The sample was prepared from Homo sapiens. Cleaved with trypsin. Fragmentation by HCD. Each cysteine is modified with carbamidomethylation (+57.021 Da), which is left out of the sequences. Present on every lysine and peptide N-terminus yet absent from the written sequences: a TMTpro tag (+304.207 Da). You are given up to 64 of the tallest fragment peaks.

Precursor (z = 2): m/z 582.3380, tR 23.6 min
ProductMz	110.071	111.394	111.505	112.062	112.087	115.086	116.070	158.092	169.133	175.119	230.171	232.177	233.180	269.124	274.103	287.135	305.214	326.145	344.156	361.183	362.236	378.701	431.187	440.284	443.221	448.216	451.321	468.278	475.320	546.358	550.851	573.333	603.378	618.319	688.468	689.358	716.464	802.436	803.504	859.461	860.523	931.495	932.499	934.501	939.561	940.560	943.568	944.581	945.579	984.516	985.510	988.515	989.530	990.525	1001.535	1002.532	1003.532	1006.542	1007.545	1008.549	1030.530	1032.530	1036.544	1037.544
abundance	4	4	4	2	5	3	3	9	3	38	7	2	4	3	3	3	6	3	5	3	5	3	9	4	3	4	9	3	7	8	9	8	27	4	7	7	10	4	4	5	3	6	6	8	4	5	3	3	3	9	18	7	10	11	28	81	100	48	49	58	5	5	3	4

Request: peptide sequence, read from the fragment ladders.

The precursor ion at m/z 582.3380 carries charge 2+, so its neutral mass is 1162.661 Da.

Start at 19.018 (water plus a proton) and follow the y series from the C-terminus:
y1 175.119: +156.101 = R
y? 361.183: +186.064 = a gap that may be W, or A + D, or E + G (this step gives no order)
y? 448.216: +87.033 = S
y? 618.319: +170.103 = a gap that may be A + V, or G + L/I (this step gives no order)
y? 689.358: +71.039 = A
y? 802.436: +113.078 = L/I
MH+ minus the last y ion: 361.23 = G with the terminal +304.21

b ions, from the N-terminus, starting at a proton (1.007):
b1 362.236: +361.229 = G with the terminal +304.21
b2 475.320: +113.084 = L/I
b3 546.358: +71.038 = A
b4 603.378: +57.020 = G
b5 716.464: +113.086 = L/I
b7 860.523: +144.059 = a gap that may be G + S (this step gives no order)
Last b ion to MH+ minus water: 285.14 = a gap that may be E + R, or V + W (this step gives no order)

From b 860.523, y 361.183 and the neutral mass: 57.03 = G
From b 860.523, y 175.119 and the neutral mass: 129.03 = E

The peptide that matches is GLAGISGER, with a calculated mass of 1162.663 Da. Caveat: nothing in these steps tells L from I.

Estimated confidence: 0.99
Fragment annotation: 112.087: R-17 immonium; 158.092: y1-17; 175.119: y1; 274.103: internal-SGE; 287.135: y2-17; 305.214: cleaved tag; 344.156: y3-17; 361.183: y3; 362.236: b1; 431.187: y4-17; 448.216: y4; 475.320: b2; 546.358: b3; 573.333: precursor-18(2+); 603.378: b4; 618.319: y6; 688.468: a5; 689.358: y7; 716.464: b5; 802.436: y8; 860.523: b7